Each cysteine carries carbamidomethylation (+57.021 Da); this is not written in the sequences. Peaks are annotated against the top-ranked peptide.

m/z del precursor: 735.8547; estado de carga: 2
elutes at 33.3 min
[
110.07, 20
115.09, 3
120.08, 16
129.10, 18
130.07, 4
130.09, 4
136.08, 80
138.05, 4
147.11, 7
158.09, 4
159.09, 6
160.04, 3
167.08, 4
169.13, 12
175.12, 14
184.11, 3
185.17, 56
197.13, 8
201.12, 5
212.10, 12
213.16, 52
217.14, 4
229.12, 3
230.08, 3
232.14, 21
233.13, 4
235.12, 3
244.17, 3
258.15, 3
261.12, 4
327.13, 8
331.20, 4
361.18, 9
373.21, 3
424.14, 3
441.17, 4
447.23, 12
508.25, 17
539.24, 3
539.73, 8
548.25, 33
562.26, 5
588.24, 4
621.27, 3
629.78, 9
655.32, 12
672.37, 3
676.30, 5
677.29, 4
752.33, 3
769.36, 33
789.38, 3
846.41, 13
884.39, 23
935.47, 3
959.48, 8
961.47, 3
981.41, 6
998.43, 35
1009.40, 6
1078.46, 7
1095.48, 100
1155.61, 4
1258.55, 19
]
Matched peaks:
120.08: imm(F)
136.08: imm(Y)
158.09: y1-NH3
175.12: y1
184.11: int. PN-CO
185.17: a2
212.10: int. PN
213.16: b2
230.08: int. ND
232.14: y2
233.13: int. YP-CO
261.12: int. YP
327.13: int. PND
361.18: y3
441.17: int. PNDN
508.25: y4
539.24: y9-H2O 2+
539.73: y9-NH3 2+
548.25: y9 2+
588.24: int. PNDNF
621.27: y10-NH3 2+
629.78: y10 2+
655.32: y5
752.33: y6-NH3
769.36: y6
884.39: y7
981.41: y8-NH3
998.43: y8
1078.46: y9-NH3
1095.48: y9
1258.55: y10
Best match: VLYPNDNFFEGR
Confidence: 99%
Calculated monoisotopic mass: 1469.6939 Da
Error: +0.6 ppm
Intensity explained: 76%
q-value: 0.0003
Measured neutral mass: 1469.695 Da
Stretches of unproven order: V1-L2

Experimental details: Sample source (organism): Trichuris suis. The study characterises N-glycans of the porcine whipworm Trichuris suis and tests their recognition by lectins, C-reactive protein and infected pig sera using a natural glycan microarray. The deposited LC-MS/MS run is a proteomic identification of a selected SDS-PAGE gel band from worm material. Protein cleavage by trypsin. Instrument used: Q Exactive.